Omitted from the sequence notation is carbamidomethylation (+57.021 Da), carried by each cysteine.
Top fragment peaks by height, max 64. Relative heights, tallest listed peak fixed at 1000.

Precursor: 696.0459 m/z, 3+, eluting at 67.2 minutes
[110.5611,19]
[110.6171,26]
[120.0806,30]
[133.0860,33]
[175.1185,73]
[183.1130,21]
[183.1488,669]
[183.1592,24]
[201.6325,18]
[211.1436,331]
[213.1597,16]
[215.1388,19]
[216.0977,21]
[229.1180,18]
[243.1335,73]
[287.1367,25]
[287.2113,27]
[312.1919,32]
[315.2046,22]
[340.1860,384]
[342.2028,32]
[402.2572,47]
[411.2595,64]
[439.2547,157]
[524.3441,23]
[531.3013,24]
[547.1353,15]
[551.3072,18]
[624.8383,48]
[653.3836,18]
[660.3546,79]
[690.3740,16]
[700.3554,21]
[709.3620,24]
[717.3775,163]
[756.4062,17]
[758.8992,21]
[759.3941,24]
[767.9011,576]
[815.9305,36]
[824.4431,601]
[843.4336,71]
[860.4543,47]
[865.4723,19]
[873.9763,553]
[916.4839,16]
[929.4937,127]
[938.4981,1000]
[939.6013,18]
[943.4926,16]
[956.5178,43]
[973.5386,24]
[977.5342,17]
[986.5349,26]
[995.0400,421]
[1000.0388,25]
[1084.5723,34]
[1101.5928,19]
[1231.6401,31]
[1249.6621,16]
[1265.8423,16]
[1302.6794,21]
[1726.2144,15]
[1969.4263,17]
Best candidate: PLEVITNAFQISLEEARR (possible) or PLEVLTNAFQISLEEARR (possible)
I/L variants: identical fragment masses.
Measured neutral mass: 2085.116 Da
Fragment ions for the first candidate: 938.4981 is y16^2+ | 183.1488 is a2 | 824.4431 is y14^2+ | 767.9011 is y13^2+ | 873.9763 is y15^2+ | 995.0400 is y17^2+ | 340.1860 is b3 | 211.1436 is b2 | 717.3775 is y12^2+ | 439.2547 is b4 | 929.4937 is y16-18^2+ | 175.1185 is y1 | 243.1335 is int(LE) | 843.4336 is y7-17 | 411.2595 is a4 | 624.8383 is y10^2+ | 402.2572 is y3 | 860.4543 is y7 | 956.5178 is b17^2+ | 815.9305 is y14-17^2+ | 1084.5723 is y9-17 | 312.1919 is a3 | 342.2028 is int(LEV) | 1231.6401 is y10-17 | 120.0806 is immonium F | 986.5349 is y17-17^2+ | 287.1367 is int(TNA) | 759.3941 is y13-17^2+ | 531.3013 is y4 | 973.5386 is y8 | 1302.6794 is y11-17 | 216.0977 is int(TN) | 758.8992 is y13-18^2+ | 215.1388 is int(IT) | 1101.5928 is y9 | 865.4723 is y15-17^2+ | 653.3836 is b6 | 229.1180 is int(EV) | 201.6325 is y3^2+ | 551.3072 is y9^2+ | 756.4062 is y6-17 | 213.1597 is int(VI) | 690.3740 is p-17^3+

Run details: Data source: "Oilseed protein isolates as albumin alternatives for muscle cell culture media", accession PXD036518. Recorded for this sample: organism: Brassica napus; material: rapeseed protein isolate; extract: alkaline extraction, acid precipitation, soluble at pH 7.2, ultrafiltration 3 kDa. Digestion of the proteins employed trypsin. Instrument: Orbitrap Exploris 480 (fragmentation by HCD).